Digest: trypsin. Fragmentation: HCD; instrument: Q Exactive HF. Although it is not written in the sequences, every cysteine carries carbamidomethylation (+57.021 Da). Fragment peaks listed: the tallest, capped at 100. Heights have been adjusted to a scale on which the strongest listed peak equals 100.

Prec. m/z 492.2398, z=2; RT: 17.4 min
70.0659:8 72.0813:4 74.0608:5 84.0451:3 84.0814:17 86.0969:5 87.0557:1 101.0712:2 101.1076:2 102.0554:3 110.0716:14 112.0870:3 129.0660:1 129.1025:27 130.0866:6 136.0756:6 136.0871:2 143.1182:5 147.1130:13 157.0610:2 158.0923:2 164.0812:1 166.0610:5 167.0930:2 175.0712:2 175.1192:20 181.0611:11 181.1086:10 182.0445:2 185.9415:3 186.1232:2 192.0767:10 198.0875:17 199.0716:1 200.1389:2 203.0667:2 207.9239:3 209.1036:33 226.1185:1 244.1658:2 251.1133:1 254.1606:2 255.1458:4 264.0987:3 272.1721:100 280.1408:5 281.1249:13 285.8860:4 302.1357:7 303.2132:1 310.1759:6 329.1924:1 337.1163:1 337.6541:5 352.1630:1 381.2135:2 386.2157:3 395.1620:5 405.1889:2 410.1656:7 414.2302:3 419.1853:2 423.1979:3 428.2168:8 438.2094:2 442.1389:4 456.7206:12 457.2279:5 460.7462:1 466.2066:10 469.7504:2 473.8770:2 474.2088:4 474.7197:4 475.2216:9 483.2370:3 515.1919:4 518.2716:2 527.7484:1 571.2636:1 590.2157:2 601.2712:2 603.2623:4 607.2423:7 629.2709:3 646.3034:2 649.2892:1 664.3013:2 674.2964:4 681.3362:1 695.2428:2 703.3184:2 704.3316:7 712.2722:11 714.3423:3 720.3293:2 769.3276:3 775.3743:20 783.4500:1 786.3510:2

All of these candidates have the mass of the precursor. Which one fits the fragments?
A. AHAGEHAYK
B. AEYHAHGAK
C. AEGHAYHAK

(A)

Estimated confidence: 99%
Assignments:
84.0451: E-18 immonium
84.0814: K-17 immonium
101.1076: K immonium
102.0554: E immonium
110.0716: H immonium
129.1025: y1-18
130.0866: y1-17
136.0756: Y immonium
147.1130: y1
181.1086: a2
209.1036: b2
280.1408: b3
302.1357: b6^2
310.1759: y2
337.6541: b7^2
381.2135: y3
419.1853: b8^2
438.2094: a5
456.7206: y8^2
466.2066: b5
483.2370: precursor-18^2
518.2716: y4
603.2623: b6
646.3034: a7
674.2964: b7
704.3316: y6
775.3743: y7